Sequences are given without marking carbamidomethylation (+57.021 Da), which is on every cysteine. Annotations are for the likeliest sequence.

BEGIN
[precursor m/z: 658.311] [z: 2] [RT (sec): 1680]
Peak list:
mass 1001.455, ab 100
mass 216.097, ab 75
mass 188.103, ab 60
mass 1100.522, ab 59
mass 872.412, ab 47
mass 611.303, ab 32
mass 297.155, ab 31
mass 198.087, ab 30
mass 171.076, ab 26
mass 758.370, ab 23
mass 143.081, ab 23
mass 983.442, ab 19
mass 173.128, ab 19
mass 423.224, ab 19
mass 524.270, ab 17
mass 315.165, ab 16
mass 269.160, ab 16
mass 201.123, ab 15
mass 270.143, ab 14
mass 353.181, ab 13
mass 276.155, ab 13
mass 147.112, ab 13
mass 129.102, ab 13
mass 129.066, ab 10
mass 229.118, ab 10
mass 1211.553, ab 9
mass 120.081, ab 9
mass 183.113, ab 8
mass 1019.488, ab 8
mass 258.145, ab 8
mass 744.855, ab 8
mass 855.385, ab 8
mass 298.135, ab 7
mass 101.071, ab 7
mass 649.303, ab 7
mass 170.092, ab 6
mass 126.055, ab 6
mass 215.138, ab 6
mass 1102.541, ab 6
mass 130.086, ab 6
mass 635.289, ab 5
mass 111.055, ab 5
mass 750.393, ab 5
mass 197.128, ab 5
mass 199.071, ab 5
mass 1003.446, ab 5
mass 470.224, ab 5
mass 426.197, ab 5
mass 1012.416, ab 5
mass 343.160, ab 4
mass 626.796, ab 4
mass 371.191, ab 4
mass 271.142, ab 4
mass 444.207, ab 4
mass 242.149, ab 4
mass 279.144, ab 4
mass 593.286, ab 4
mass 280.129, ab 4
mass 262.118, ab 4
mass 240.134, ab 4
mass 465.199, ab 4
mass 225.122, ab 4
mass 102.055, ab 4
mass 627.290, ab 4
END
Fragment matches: 147.112 y1 +K, 276.155 y2 +E, 423.224 y3 +F, 524.270 y4 +T, 611.303 y5 +S, 758.370 y6 +F, 872.412 y7 +N, 1001.455 y8 +E, 1100.522 y9 +V, 216.097 b2 +NT, 315.165 b3 +V, 444.207 b4 +E, 129.102 y1-H2O, 130.086 y1-NH3, 258.145 y2-H2O, 593.286 y5-H2O, 855.385 y7-NH3, 983.442 y8-H2O, 198.087 b2-H2O, 199.071 b2-NH3, 297.155 b3-H2O, 298.135 b3-NH3, 426.197 b4-H2O, 188.103 a2, 649.303 precursor-H2O²⁺, 173.128 int TV-CO, 183.113 int TV-H2O, 201.123 int TV, 229.118 int VE, 262.118 int NF, 343.160 int VEN, 465.199 int STFE, 102.055 imm. E, 120.081 imm. F
Proposed peptide: NTVENFSTFEK (0.99)
Modifications: none
Explained intensity: 75%
Protein match: Aminopeptidase (NEZAVI_LOCUS7688, A0A9P0MPH8)
Protein positions: 892-902
Species: Nezara viridula

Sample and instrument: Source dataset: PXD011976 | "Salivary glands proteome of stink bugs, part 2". Derived from Nezara viridula. Sample details: material: salivary glands; sex and stage: mature female; extract: soluble protein extract, trypsin digest. The digest was prepared with trypsin. Run on Q Exactive Plus.